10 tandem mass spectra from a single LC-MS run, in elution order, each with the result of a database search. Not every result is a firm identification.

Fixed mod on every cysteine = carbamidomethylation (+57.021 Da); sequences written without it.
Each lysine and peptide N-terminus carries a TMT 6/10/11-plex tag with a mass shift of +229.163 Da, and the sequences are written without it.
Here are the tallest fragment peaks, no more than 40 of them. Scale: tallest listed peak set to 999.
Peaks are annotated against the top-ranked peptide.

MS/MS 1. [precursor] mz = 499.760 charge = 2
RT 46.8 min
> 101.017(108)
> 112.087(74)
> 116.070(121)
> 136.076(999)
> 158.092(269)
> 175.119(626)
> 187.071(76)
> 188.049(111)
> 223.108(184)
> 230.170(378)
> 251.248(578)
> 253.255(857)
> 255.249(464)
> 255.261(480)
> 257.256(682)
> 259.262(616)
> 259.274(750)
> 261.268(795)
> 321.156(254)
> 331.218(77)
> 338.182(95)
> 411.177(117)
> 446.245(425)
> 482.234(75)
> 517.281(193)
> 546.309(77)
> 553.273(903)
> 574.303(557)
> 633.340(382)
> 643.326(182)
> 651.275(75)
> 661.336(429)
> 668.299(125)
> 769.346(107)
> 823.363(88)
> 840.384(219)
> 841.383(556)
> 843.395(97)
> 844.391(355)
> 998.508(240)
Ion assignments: no assignments
Potential peptides: unassigned
Precursor neutral mass: 997.505 Da

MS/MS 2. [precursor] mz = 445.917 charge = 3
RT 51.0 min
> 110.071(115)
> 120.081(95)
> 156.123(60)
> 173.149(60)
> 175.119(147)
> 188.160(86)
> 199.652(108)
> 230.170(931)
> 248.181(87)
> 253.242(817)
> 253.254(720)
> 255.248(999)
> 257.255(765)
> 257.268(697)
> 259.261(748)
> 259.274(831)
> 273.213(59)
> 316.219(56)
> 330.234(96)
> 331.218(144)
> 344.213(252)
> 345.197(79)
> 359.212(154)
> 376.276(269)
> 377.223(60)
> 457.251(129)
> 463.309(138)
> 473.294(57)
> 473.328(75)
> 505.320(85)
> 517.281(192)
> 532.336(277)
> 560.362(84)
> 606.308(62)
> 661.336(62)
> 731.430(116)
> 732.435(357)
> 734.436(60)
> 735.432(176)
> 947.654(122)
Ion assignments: whole tag 230.170 | y5+ iso1 732.435 | y1+ 376.276 | b3+ 517.281 | y2+ 463.309 | y5+ 731.430 | y3+ 560.362 | b5+ 661.336 | a1+ 273.213
Potential peptides:
* ATDSGNPSK isolated at M+1 | fairly confident, 90%
Share of listed intensity explained: 21%
Protein match: Protocadherin Fat 4 (MGAL_10B040811, A0A8B6CNR6)
Taxon: Mytilus galloprovincialis
Precursor neutral mass: 1334.729 Da (M+1 peak)
Order not fixed by the main ion series: A1-D3

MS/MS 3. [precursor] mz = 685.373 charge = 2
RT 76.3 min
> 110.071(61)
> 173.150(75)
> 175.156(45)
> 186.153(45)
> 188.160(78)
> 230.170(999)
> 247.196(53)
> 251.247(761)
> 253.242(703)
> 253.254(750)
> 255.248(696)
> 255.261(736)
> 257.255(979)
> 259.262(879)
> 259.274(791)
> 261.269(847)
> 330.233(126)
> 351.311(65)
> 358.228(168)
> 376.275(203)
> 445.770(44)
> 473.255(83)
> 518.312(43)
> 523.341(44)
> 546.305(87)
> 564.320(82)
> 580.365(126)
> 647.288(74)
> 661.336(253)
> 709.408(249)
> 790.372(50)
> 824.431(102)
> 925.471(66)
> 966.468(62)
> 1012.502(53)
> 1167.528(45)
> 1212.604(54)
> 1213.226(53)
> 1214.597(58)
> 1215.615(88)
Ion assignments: whole tag 230.170 | b4+ 661.336 | y4+ 709.408 | y1+ 376.275 | b1+ 358.228 | a1+ 330.233 | y3+ 580.365 | y5+ 824.431 | b3+ 546.305 | y6+ 925.471 | y7+ 1012.502 | b5+ 790.372 | y2+ 523.341 | a3+ 518.312
Potential peptides:
* QSTN[+0.9840]EGFK | fairly confident, 90%
Share of listed intensity explained: 24%
Protein match: Uncharacterized protein (MGAL_10B058600, A0A8B6F3H4)
Taxon: Mytilus galloprovincialis
Precursor neutral mass: 1368.731 Da
Order not fixed by the main ion series: none

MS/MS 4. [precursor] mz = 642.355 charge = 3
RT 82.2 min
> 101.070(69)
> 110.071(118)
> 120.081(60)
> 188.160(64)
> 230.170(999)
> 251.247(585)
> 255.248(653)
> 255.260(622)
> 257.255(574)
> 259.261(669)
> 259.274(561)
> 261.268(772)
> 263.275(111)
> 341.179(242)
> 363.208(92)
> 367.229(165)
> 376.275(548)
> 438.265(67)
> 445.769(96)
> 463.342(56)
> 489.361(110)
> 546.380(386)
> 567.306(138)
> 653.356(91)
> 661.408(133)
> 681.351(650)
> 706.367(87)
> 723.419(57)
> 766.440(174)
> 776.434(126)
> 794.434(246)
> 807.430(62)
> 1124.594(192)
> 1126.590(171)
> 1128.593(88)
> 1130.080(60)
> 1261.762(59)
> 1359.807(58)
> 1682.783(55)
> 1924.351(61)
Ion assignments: whole tag 230.170 | b4+ 681.351 | y1+ 376.275 | y3+ 546.380 | b5+ 794.434 | b4++ 341.179 | a5+ 766.440 | b1+ 367.229 | b3+ 567.306 | y4+ 661.408 | y5+ 776.434 | imm H 110.071 | y2+ 489.361 | a4+ 653.356 | imm Q 101.070 | b2+ 438.265
Potential peptides:
* HAENLVQQDN[+0.9840]GIK | fairly confident, 90%
Share of listed intensity explained: 42%
Protein match: Ubiquitin carboxyl-terminal hydrolase (MGAL_10B002486, A0A8B6DLY5)
Taxon: Mytilus galloprovincialis
Precursor neutral mass: 1924.043 Da
Order not fixed by the main ion series: V6-Q8

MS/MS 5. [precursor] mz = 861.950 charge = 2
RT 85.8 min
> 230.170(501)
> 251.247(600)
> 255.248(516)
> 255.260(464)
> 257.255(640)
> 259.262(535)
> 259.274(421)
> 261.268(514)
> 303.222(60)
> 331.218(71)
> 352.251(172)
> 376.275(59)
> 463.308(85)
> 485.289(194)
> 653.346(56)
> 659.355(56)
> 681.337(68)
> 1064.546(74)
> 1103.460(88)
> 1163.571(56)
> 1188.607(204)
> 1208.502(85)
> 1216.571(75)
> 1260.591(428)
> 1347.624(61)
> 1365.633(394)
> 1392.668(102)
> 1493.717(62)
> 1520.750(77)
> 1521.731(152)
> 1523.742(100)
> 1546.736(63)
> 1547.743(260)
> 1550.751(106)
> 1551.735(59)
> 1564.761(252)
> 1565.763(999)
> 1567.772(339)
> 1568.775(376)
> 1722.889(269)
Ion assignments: whole tag 230.170 | b9+ 1260.591 | precursor+ 1722.889 | y10+ 1392.668 | y2+ 463.308 | y7+ 1064.546 | b1+ 331.218 | b10+ 1347.624 | a1+ 303.222 | y1+ 376.275 | b4+ 659.355
Potential peptides:
* TQAEITYSDSK with a sodium ion in place of a proton (+21.982 Da); the site is not settled | doubtful, 30%
Precursor neutral mass: 1721.885 Da

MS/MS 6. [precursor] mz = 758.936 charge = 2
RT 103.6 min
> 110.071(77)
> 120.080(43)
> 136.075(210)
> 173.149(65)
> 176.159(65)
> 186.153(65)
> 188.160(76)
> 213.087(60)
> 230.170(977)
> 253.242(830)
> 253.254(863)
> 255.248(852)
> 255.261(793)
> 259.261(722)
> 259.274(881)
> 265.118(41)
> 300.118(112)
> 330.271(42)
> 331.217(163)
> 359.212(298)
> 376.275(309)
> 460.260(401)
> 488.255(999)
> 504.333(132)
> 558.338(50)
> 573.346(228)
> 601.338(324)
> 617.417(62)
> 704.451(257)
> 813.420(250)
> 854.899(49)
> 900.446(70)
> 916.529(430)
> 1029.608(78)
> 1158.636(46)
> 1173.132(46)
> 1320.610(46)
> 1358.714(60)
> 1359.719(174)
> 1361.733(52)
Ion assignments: b2+ 488.255 | whole tag 230.170 | y6+ 916.529 | a2+ 460.260 | b3+ 601.338 | y1+ 376.275 | b1+ 359.212 | y4+ 704.451 | b5+ 813.420 | a3+ 573.346 | a1+ 331.217 | y2+ 504.333 | int PDS 300.118 | y7+ 1029.608 | b6+ 900.446 | y3+ 617.417
Potential peptides:
* EEIPDSLQK | confident, 99%
Share of listed intensity explained: 45%
Protein match: Vitellogenin (MGAL_10B083961, A0A8B6F3S5)
Taxon: Mytilus galloprovincialis
Precursor neutral mass: 1515.857 Da
Termini: one end was not made by the enzyme
Order not fixed by the main ion series: P4-D5

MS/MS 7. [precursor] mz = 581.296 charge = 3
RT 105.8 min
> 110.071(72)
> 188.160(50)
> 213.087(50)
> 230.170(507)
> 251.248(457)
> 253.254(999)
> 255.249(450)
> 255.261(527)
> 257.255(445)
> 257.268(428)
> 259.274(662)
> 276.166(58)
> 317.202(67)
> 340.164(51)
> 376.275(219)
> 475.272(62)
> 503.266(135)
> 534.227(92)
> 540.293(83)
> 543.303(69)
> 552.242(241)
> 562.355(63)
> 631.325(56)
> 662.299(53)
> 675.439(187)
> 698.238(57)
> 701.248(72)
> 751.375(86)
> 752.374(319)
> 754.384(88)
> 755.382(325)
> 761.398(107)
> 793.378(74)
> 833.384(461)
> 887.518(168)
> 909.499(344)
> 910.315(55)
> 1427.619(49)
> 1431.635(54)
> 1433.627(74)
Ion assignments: whole tag 230.170 | b6+ 833.384 | y5+ 909.499 | y1+ 376.275 | y3+ 675.439 | b3+ 503.266 | b1+ 317.202 | y2+ 562.355 | a3+ 475.272 | b4+ 631.325
Potential peptides:
* SGEQSDPDLWK, carrying a sodium ion in place of a proton (+21.982 Da) at an undetermined site | fairly confident, 90%
Protein match: Uncharacterized protein (MGAL_10B013252, A0A8B6GPB5)
Taxon: Mytilus galloprovincialis
Precursor neutral mass: 1740.866 Da

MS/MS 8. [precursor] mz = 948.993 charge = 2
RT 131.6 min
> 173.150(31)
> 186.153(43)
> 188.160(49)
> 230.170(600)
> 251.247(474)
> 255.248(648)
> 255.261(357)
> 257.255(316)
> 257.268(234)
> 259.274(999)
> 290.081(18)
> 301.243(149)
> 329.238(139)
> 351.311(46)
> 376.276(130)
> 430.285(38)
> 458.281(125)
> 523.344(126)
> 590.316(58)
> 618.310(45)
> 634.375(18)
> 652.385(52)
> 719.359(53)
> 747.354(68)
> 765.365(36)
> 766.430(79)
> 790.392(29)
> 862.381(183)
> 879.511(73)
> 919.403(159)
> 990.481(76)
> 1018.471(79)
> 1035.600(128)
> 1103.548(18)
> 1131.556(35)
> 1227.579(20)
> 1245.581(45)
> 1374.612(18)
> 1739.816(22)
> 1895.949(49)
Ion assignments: whole tag 230.170 | b5+ 862.381 | b6+ 919.403 | a1+ 301.243 | b1+ 329.238 | y1+ 376.276 | y7+ 1035.600 | y2+ 523.344 | b2+ 458.281 | b7+ 1018.471 | y4+ 766.430 | a7+ 990.481 | y5+ 879.511 | b4+ 747.354 | a3+ 590.316 | a4+ 719.359 | y3+ 652.385 | b3+ 618.310 | a2+ 430.285 | b8+ 1131.556 | b9-H2O+ 1227.579 | y3-H2O+ 634.375
Potential peptides:
* VECEN[+0.9840]GVLNEFK | confident, 99%
Share of listed intensity explained: 41%
Protein match: Uncharacterized protein (MGAL_10B069471, A0A8B6C1E0)
Taxon: Mytilus galloprovincialis
Precursor neutral mass: 1895.971 Da
Order not fixed by the main ion series: none

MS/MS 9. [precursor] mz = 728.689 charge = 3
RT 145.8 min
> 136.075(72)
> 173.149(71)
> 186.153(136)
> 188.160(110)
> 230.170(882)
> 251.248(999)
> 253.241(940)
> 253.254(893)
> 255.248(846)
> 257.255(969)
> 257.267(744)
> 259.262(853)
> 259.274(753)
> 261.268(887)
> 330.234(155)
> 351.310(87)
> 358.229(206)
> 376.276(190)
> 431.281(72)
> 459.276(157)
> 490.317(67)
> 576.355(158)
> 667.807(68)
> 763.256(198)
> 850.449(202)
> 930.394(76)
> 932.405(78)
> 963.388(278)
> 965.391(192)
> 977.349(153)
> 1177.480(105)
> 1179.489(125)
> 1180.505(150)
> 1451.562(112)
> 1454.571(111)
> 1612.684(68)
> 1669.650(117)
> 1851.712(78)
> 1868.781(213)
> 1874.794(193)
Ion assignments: whole tag 230.170 | b1+ 358.229 | b5+ 850.449 | y1+ 376.276 | y3+ 576.355 | b2+ 459.276 | a1+ 330.234 | imm Y 136.075 | a2+ 431.281 | y9++ 667.807
Potential peptides:
* QTLYDVDFEMDAEK plus a sodium ion in place of a proton (+21.982 Da), site not determined | tentative, 40%
Precursor neutral mass: 2183.045 Da

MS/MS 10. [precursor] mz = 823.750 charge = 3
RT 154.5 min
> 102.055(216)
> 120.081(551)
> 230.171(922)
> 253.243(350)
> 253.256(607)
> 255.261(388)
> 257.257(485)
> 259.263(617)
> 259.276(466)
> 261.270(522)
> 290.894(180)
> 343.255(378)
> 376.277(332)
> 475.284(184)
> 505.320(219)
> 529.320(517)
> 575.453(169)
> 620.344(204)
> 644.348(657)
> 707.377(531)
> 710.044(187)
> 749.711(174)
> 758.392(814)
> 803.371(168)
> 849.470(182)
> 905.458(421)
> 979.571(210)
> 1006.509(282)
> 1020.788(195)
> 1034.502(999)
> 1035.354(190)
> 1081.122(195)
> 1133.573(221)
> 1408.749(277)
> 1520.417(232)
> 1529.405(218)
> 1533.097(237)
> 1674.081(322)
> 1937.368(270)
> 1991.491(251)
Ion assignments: b7+ 1034.502 | whole tag 230.171 | b5+ 758.392 | b4+ 644.348 | imm F 120.081 | y4+ 707.377 | b3+ 529.320 | b6+ 905.458 | b1+ 343.255 | y1+ 376.277 | a7+ 1006.509 | b8+ 1133.573 | y2+ 505.320 | imm E 102.055 | y3+ 620.344
Potential peptides:
* IADN[+0.9840]NFEVIDCLQSDEK | fairly confident, 90%
Share of listed intensity explained: 50%
Protein match: Golgi apparatus protein 1 (MGAL_10B091160, A0A8B6HJY5)
Taxon: Mytilus galloprovincialis
Precursor neutral mass: 2468.228 Da
Order not fixed by the main ion series: A2-D3, I9-Q13

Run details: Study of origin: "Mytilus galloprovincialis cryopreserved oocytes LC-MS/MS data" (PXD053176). The sample was taken from Mytilus galloprovincialis. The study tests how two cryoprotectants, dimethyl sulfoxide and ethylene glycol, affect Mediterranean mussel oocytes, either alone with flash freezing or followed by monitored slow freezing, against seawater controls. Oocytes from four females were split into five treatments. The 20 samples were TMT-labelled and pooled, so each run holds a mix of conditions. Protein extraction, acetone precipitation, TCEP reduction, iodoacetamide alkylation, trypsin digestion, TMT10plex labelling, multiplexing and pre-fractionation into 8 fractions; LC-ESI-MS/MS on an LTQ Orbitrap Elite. Conditions of this sample: material: oocytes; multiplexed conditions: seawater control, DMSO 1.5 M, ethylene glycol 1.5 M, each cryoprotectant with flash freezing or monitored slow freezing; fraction: 3. The proteins were cleaved with trypsin. Instrument | LTQ Orbitrap Elite.